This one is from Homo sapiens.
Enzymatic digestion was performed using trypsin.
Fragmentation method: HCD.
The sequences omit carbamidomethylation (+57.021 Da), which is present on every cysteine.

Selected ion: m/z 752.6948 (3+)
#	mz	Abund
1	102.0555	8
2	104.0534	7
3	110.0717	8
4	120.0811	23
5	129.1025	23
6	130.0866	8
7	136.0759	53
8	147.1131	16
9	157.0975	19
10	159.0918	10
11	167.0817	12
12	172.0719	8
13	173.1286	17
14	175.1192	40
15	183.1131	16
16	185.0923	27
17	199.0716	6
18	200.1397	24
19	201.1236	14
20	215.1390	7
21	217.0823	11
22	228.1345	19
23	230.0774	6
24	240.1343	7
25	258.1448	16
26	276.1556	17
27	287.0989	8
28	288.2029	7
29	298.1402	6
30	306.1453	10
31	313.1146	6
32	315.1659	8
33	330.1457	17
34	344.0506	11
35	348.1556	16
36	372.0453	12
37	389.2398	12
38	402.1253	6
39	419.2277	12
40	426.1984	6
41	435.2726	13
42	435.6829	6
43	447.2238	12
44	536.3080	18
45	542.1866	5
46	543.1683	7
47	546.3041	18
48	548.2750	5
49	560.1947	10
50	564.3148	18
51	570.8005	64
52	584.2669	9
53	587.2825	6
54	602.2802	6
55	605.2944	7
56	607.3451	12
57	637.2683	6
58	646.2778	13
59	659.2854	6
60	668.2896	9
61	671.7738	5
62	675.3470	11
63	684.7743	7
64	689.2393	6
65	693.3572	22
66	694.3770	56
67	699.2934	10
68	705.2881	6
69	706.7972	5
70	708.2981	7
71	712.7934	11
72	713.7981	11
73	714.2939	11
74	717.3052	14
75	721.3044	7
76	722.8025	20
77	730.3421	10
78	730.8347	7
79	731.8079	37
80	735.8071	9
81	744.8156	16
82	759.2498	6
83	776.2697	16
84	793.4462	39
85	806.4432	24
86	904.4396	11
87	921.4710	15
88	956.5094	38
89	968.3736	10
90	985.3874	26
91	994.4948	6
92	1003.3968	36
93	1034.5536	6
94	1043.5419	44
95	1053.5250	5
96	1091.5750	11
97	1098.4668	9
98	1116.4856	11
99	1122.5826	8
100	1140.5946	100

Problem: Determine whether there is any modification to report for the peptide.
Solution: No modification to report.

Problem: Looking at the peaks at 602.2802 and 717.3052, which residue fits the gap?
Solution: The step is 115.0250; aspartate (D) has residue mass 115.0269 and matches it.

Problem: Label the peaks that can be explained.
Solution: immonium E 102.0555, immonium F 120.0811, y1-H2O 129.1025, y1-NH3 130.0866, immonium Y 136.0759, y1 147.1131, int PS-CO 157.0975, int PS-H2O 167.0817, int NG 172.0719, int PS 185.0923, int SE-H2O 199.0716, a2 200.1397, int SE 217.0823, b2 228.1345, int DN 230.0774, y2-H2O 258.1448, y2 276.1556, int DNG 287.0989, b3-NH3 298.1402, int SAF 306.1453, b3 315.1659, int PSY-H2O 330.1457, int PSY 348.1556, y3 389.2398, int DNGD 402.1253, int SAFI 419.2277, b4-H2O 426.1984, int PSYV 447.2238, y4 536.3080, y10++ 570.8005, b6-H2O 584.2669, b6 602.2802, int PSYVSA 605.2944, y5 607.3451, y6 694.3770, b7-H2O 699.2934, b7 717.3052, y7 793.4462, y8 956.5094, b10-H2O 985.3874, b10 1003.3968, y9 1043.5419, b11-H2O 1098.4668, b11 1116.4856, y10-H2O 1122.5826, y10 1140.5946

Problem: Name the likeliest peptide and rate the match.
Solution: {"QVSEGTDNGDLPSYVSAFIEK": "99%"}